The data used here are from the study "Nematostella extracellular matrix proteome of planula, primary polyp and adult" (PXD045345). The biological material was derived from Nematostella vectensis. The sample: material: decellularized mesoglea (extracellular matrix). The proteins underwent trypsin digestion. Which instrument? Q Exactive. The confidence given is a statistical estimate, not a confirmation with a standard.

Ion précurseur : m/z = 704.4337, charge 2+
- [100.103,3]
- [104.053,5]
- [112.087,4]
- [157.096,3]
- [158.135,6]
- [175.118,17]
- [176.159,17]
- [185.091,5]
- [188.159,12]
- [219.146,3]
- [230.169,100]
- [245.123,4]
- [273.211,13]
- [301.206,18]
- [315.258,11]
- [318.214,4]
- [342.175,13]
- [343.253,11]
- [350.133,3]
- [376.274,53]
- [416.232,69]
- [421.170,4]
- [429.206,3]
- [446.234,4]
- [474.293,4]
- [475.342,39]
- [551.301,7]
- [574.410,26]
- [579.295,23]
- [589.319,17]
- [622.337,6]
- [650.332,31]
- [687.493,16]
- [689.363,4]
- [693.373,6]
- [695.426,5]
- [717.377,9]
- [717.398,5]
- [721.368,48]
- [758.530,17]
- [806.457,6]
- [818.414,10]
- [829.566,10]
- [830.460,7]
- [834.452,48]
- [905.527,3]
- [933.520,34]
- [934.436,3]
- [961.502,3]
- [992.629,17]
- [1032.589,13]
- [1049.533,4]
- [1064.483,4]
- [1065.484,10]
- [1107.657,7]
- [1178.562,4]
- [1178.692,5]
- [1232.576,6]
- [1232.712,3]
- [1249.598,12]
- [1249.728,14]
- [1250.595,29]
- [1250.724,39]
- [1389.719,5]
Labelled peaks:
- 230.169: intact tag
- 273.211: a1
- 301.206: b1
- 350.133: DYA internal
- 376.274: y1
- 416.232: b2
- 421.170: DYAA internal
- 475.342: y2
- 551.301: a3
- 574.410: y3
- 579.295: b3
- 622.337: a4
- 650.332: b4
- 687.493: y4
- 693.373: a5
- 695.426: p-H2O++
- 721.368: b5
- 758.530: y5
- 806.457: a6
- 829.566: y6
- 834.452: b6
- 905.527: a7
- 933.520: b7
- 992.629: y7
- 1032.589: b8
- 1107.657: y8
Peptide call: [TMT6plex]-ADYAALVVK[TMT6plex] 99%
Calculated mass: 1406.8539 Da | Error: -0.7 ppm | Source protein: Trifunctional purine biosynthetic protein adenosine-3 (NEMVEDRAFT_v1g114087, A7SD96) | Measured neutral mass: 1406.853 Da | Order taken from the database: none